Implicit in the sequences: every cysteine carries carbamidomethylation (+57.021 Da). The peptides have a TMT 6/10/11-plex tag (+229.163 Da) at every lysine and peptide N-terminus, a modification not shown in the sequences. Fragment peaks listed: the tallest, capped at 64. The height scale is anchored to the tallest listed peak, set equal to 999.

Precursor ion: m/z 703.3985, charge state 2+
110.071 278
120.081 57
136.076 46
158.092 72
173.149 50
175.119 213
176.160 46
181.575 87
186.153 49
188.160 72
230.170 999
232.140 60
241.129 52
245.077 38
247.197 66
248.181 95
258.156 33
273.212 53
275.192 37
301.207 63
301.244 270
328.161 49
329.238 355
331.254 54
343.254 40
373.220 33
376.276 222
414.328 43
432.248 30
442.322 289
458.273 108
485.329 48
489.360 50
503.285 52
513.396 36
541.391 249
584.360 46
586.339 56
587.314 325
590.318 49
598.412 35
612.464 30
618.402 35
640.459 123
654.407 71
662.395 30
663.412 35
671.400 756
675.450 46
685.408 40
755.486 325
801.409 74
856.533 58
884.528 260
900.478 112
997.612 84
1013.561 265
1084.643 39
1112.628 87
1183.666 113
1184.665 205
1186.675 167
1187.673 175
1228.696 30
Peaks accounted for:
175.119 → y1
329.238 → b1
442.322 → b2
541.391 → b3
640.459 → b4
755.486 → b5
884.528 → b6
997.612 → b7
1084.643 → b8
158.092 → y1-NH3
258.156 → y2-CH4SO
458.273 → y4-CH4SO
587.314 → y5-CH4SO
801.409 → y7-CH4SO
900.478 → y8-CH4SO
1013.561 → y9-CH4SO
301.244 → a1
414.328 → a2
513.396 → a3
612.464 → a4
856.533 → a6
671.400 → prec-CH4SO 2+
230.170 → cleaved tag
Putative IDs: {"VLVVDQ[Deamidated]LSM[Oxidation]R": "high"}
Mods: deamidation on Q6 and oxidation on M9
Elemental formula: C58[13C]4H109N14[15N]O19S
Calculated mass: 1404.7849 Da
Precursor error: -1.8 ppm
Matched intensity: 63%
Bonds covered: 9 of 9
Protein match: Syntaxin-binding protein 1 (Stxbp1, O08599)
Position in protein: 30-39
Species: Mus musculus
Observed mass: 1404.782 Da

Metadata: The sample derives from Mus musculus. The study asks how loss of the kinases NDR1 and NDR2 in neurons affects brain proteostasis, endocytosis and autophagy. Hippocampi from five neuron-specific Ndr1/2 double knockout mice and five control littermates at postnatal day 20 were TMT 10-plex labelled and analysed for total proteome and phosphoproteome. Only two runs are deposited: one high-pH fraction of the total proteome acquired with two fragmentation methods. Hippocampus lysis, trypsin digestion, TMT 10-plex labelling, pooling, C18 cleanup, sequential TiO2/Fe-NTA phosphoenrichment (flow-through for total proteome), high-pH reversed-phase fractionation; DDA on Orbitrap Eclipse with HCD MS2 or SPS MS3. Experimental condition: strain: C57BL/6J background; material: hippocampus; time: postnatal day 20; extract: total proteome (phospho-enrichment flow-through), high-pH reversed-phase fraction; tmt mix: 5 control and 5 Ndr1/2 double knockout hippocampi; fraction: high-pH fraction 4. Cleaved with trypsin. Instrument: Orbitrap Eclipse (fragmentation by HCD).